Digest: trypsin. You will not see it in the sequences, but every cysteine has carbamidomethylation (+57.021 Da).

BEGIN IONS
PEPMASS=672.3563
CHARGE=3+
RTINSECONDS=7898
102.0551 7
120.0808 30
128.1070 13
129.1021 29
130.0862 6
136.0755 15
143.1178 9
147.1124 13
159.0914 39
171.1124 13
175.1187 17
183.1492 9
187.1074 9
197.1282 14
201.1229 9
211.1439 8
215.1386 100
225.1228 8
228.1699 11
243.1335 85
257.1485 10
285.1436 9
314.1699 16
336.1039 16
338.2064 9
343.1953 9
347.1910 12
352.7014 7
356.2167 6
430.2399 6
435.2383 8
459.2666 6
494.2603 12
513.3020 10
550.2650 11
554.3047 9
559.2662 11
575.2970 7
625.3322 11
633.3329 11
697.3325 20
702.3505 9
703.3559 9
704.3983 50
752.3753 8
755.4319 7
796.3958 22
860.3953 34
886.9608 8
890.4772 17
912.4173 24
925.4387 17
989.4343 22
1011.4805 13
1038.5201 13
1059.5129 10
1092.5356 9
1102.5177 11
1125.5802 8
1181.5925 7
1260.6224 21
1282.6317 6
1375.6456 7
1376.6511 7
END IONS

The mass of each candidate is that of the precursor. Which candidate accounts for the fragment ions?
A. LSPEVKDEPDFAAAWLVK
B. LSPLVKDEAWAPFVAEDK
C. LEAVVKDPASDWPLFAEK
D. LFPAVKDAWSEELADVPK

C, i.e. LEAVVKDPASDWPLFAEK. Matched ions (b and y): 2 for A, 2 for B, 15 for C and 2 for D.

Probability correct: 0.99
Marked peaks:
y1 147.1124
y3 347.1910
y4 494.2603
y6 704.3983
y6 2+ 352.7014
y7 890.4772
y9 1092.5356
y11 1260.6224
y12 1375.6456
y13 2+ 752.3753
y16 2+ 886.9608
b2 243.1335
b3 314.1699
b7 755.4319
b11 1125.5802
y1-H2O 129.1021
y1-NH3 130.0862
b2-H2O 225.1228
a2 215.1386
int(AV-CO) 143.1178
int(AV) 171.1124
int(PL-CO) 183.1492
int(PL) 211.1439
int(VK) 228.1699
int(VKD) 343.1953
imm(E) 102.0551
imm(F) 120.0808
imm(W) 159.0914
y12 13C 1376.6511